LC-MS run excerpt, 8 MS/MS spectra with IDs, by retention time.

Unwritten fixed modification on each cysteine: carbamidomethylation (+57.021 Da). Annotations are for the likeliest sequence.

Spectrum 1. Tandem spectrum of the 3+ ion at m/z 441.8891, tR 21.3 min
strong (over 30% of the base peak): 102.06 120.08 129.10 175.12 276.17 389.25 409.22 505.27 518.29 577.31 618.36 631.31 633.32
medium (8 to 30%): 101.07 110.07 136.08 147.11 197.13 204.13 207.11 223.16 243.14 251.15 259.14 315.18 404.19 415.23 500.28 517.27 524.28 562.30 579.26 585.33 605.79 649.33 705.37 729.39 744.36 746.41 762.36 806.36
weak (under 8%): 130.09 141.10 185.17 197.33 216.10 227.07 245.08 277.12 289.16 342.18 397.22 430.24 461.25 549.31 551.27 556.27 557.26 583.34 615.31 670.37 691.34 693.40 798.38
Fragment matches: {"immonium F": 120.08, "y5": 633.32, "y3": 389.25, "y2": 276.17, "y1": 175.12, "immonium E": 102.06, "y4": 518.29, "b4": 415.23, "b5": 562.30, "y6-H2O": 744.36, "y4-H2O": 500.28, "y6": 762.36, "y2-NH3": 259.14, "b7": 806.36, "b2": 243.14, "y5-H2O": 615.31, "b6": 691.34, "b4-H2O": 397.22}
Match: KNTAFEDELTR 0.99
Likely co-fragmented peptide: HLTGPAQLTQTR (3+), giving b2 251.15, b4 409.22, y4 505.27, b6 577.31, y5 618.36, b7 705.37

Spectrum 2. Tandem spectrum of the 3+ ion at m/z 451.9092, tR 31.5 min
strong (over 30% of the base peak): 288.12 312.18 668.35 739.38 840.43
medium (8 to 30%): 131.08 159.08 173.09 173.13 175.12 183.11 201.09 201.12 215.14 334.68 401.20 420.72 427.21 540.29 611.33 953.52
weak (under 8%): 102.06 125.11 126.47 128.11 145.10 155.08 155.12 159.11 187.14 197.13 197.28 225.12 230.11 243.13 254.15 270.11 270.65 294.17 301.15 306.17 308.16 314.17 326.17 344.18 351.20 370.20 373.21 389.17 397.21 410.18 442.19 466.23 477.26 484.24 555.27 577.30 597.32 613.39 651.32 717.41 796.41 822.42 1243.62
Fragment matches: {"y2": 312.18, "y8": 840.43, "y6": 668.35, "y7": 739.38, "internal-SAE": 288.12, "internal-AE": 201.09, "a2": 173.13, "internal-SA": 159.08, "internal-IT": 215.14, "b2": 201.12, "y1": 175.12, "y9": 953.52, "y4": 540.29, "internal-TA": 173.09, "b2-H2O": 183.11, "y3": 427.21, "y5": 611.33, "y8²⁺": 420.72, "b4": 401.20, "y6²⁺": 334.68, "internal-SA-CO": 131.08, "b3-H2O": 254.15, "internal-EIT-H2O": 326.17, "internal-IT-H2O": 197.13, "y7²⁺": 370.20, "internal-IT-CO": 187.14, "internal-TA-CO": 145.10, "immonium E": 102.06, "y2-H2O": 294.17, "internal-AEI": 314.17, "internal-EI": 243.13, "internal-TA-H2O": 155.08, "y8-H2O": 822.42, "a4": 373.21, "internal-SAE-H2O": 270.11, "internal-TAG": 230.11, "y9²⁺": 477.26, "y5²⁺": 306.17, "b6-H2O": 597.32, "internal-TAGA": 301.15, "y6-NH3": 651.32, "b9-H2O": 796.41, "y3-NH3": 410.18, "internal-EIT": 344.18, "internal-EI-H2O": 225.12, "y11²⁺": 577.30, "y4²⁺": 270.65}
Match: LSAEITAGAIDHR 0.99

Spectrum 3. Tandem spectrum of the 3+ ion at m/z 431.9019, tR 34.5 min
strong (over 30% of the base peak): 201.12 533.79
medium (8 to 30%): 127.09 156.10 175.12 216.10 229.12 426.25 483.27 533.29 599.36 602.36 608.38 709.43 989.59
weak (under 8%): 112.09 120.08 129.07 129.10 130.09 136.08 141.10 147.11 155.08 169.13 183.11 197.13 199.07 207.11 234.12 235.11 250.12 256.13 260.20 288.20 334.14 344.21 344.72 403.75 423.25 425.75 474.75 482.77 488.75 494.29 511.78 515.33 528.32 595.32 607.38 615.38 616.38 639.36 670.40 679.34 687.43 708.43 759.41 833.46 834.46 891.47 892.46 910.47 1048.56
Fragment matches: {"a2": 201.12, "y9²⁺": 533.29, "y1": 175.12, "b2": 229.12, "y5-NH3": 599.36, "y9-NH3": 1048.56, "y6-NH3": 670.40, "immonium Y": 136.08, "y7²⁺": 425.75, "y8²⁺": 482.77, "y6": 687.43, "y4-NH3": 528.32, "immonium R-NH3": 112.09, "y6²⁺": 344.21, "y7-NH3": 833.46, "y5": 616.38}
Match: DITNYAATIRR 0.99

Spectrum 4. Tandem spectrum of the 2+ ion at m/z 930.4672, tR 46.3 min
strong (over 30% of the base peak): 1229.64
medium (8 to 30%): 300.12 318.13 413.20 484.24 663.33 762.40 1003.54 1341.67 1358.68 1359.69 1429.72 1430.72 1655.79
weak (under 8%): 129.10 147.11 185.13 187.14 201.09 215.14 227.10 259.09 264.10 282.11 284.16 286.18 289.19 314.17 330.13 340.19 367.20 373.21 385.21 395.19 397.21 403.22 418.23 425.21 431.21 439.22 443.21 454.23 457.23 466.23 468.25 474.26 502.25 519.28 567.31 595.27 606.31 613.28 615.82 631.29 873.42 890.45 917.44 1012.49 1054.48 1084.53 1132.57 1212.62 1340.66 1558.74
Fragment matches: {"y12": 1229.64, "y7": 663.33, "b3-H2O": 300.12, "y14 M+1": 1430.72, "y13 M+1": 1359.69, "y13": 1358.68, "b4-H2O": 413.20, "y8": 762.40, "y14": 1429.72, "b5-H2O": 484.24, "b3": 318.13, "y10": 1003.54, "internal-AE": 201.09, "b5": 502.25, "y9": 890.45, "y12-NH3": 1212.62, "internal-PELQ": 468.25, "b6-H2O": 613.28, "internal-TL": 215.14, "internal-EP": 227.10, "internal-LAE": 314.17, "internal-PEL": 340.19, "y6": 606.31, "a5": 474.26, "y9-NH3": 873.42, "b6": 631.29, "y1-H2O": 129.10, "internal-STLA": 373.21, "a4": 403.22, "y5": 519.28, "internal-LA": 185.13, "y1": 147.11, "y13-H2O": 1340.66, "b4": 431.21, "internal-TL-CO": 187.14, "y11": 1132.57, "y3": 289.19, "internal-TLA": 286.18, "internal-PELQV": 567.31, "y4": 418.23}
Match: ESTLAEPELQVGSTEAAK 0.99

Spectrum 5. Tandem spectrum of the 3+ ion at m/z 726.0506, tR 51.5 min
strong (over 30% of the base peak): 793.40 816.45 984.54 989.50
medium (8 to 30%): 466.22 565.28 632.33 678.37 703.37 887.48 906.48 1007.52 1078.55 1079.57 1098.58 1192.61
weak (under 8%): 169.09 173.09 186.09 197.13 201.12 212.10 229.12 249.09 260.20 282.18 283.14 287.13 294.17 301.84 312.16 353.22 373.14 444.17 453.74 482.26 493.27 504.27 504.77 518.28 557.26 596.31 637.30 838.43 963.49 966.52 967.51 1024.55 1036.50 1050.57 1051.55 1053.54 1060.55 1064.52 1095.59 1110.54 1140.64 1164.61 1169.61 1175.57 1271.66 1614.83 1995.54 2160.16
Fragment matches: {"y9": 984.54, "b7": 793.40, "y7": 816.45, "b11": 1192.61, "y6": 703.37, "b8": 906.48, "y10": 1098.58, "y8": 887.48, "b6": 678.37, "y5": 632.33, "b5": 565.28, "b9": 1007.52, "b4": 466.22, "b10": 1078.55, "y11": 1169.61, "b10-H2O": 1060.55, "y2": 260.20, "a10": 1050.57, "b11-NH3": 1175.57, "internal-TAN": 287.13, "b5²⁺": 283.14, "b12-H2O": 1271.66, "internal-NP": 212.10, "internal-LD-CO": 201.12, "b9²⁺": 504.27, "internal-AN": 186.09, "internal-PALANE": 596.31, "y4": 518.28, "internal-PAL": 282.18, "y9-NH3": 967.51, "y9-H2O": 966.52, "internal-LD": 229.12, "b8²⁺": 453.74, "a11": 1164.61, "internal-TA": 173.09, "internal-ANEE": 444.17, "internal-PALA": 353.22, "b2": 294.17}
Match: RHGDVLDLTANPALANEELK 0.99

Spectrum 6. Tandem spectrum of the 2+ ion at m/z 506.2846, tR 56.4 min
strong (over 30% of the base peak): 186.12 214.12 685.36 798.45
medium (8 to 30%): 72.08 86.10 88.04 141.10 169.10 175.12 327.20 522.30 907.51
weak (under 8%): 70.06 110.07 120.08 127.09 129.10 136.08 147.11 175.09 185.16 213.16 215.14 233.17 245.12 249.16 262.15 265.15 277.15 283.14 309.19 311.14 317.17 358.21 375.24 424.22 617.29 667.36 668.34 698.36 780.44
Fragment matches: {"a2": 186.12, "y6": 798.45, "y5": 685.36, "b2": 214.12, "immonium L/I": 86.10, "y4": 522.30, "immonium V": 72.08, "b3": 327.20, "y1": 175.12, "y3": 375.24, "immonium Y": 136.08, "internal-IYF": 424.22, "internal-IY-CO": 249.16, "immonium F": 120.08, "internal-IY": 277.15, "y2": 262.15, "internal-YF": 311.14, "y3-NH3": 358.21, "y2-NH3": 245.12, "internal-VI-CO": 185.16, "internal-YF-CO": 283.14, "y6-H2O": 780.44, "y5-NH3": 668.34, "y5-H2O": 667.36, "internal-VI": 213.16, "b3-H2O": 309.19}
Match: NVIYFLSR 0.99

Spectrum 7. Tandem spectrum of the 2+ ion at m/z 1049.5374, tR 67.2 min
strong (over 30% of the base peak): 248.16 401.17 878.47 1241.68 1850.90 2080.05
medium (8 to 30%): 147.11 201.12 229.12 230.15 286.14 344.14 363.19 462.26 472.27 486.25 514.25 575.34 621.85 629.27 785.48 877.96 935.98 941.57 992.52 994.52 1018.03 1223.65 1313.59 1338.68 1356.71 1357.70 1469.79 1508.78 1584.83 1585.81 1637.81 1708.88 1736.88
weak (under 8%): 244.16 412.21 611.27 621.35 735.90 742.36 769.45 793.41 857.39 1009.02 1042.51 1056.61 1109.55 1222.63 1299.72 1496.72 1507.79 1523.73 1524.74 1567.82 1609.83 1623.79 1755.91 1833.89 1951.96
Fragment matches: {"y2": 248.16, "b17": 1850.90, "b4": 401.17, "y11": 1241.68, "y3": 363.19, "a2": 201.12, "b6": 629.27, "y8": 941.57, "y13": 1469.79, "y12": 1356.71, "b5": 514.25, "b2": 229.12, "y4": 462.26, "a5": 486.25, "y1": 147.11, "y5": 575.34, "b12": 1313.59, "y7": 785.48, "y2-H2O": 230.15, "b3": 344.14, "y14": 1584.83, "y16²⁺": 877.96, "y12-H2O": 1338.68, "internal-LDG": 286.14, "b14 M+1": 1524.74, "b7": 742.36, "y14-NH3": 1567.82, "b14": 1523.73, "y11²⁺": 621.35, "y9": 1056.61, "b6-H2O": 611.27, "b18": 1951.96, "b8": 857.39, "b17-NH3": 1833.89}
Match: DLDGLDIDGQDRPILVDTK 0.99

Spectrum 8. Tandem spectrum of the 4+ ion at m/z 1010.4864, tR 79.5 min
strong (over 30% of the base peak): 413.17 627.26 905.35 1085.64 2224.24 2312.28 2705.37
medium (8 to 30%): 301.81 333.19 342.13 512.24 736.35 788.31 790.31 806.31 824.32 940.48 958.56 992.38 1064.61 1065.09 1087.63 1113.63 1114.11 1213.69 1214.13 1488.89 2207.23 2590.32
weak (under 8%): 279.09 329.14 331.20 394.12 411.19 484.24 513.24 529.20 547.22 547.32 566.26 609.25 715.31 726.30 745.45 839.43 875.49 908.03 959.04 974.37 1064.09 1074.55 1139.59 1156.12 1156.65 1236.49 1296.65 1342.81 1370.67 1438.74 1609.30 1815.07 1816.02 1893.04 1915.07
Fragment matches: {"y20": 2224.24, "y10": 1085.64, "internal-PDEAVD": 627.26, "internal-PDEA": 413.17, "internal-PDE": 342.13, "y13": 1488.89, "b8": 824.32, "b8-H2O": 806.31, "y2": 333.19, "y20-NH3": 2207.23, "y4": 547.32, "internal-PPDT": 411.19, "b12": 1236.49, "y21²⁺": 1156.12, "y19²⁺": 1064.09, "internal-DYD": 394.12, "y8": 875.49, "b4-H2O": 329.14, "b6-H2O": 547.22}
Match: ATSSSMCVPDEAVDYDSPPDTPLDFKKPLGTGITLWK 0.90

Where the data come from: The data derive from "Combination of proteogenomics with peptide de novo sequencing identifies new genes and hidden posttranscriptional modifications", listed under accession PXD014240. Sample source (organism): Sordaria macrospora. Sample details: strain: R19027 (wild type); genotype: wild type; genome: PRJNA391581; material: mycelium; time: 7 days; medium: BMM liquid medium; method: trypsin digestion, pH 8. enzyme=trypsin.